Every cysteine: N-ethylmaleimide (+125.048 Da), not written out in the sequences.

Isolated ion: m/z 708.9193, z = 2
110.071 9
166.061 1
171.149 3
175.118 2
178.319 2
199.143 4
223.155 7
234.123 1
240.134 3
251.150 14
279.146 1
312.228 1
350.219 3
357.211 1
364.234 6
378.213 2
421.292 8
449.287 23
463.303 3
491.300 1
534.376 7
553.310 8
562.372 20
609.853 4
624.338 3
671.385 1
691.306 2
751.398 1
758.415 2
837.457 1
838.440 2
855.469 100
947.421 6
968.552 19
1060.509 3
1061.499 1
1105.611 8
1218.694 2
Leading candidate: VVIHLPSPVTAQR (confidence 99%)
Mods: none; Molecular formula: C64H109N19O17; Precursor mass error: -0.6 ppm; Cleavages seen: 7 of 12; Observed mass: 1415.824 Da; Stretches of unproven order: P8-Q12
Fragment assignments: 855.469: y8, 449.287: b4, 562.372: b5, 968.552: y9, 251.150: int IH, 110.071: imm(H), 1105.611: y10, 421.292: a4, 553.310: y10(2+), 223.155: int IH-CO, 534.376: a5, 364.234: int IHL, 199.143: b2, 609.853: y11(2+), 463.303: int VIHL, 171.149: a2, 350.219: int VIH, 175.118: y1, 1218.694: y11, 758.415: y7, 838.440: y8-NH3, 671.385: y6, 837.457: y8-H2O, 312.228: b3

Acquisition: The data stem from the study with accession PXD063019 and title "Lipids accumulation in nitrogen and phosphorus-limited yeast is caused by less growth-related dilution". Species in the dataset: Yarrowia lipolytica and Rhodotorula toruloides. Recorded for this sample: strain: IFO0880; material: cells; method: label-free data-dependent acquisition, Orbitrap Fusion Lumos. Protein cleavage by trypsin. Peptides were fragmented with HCD.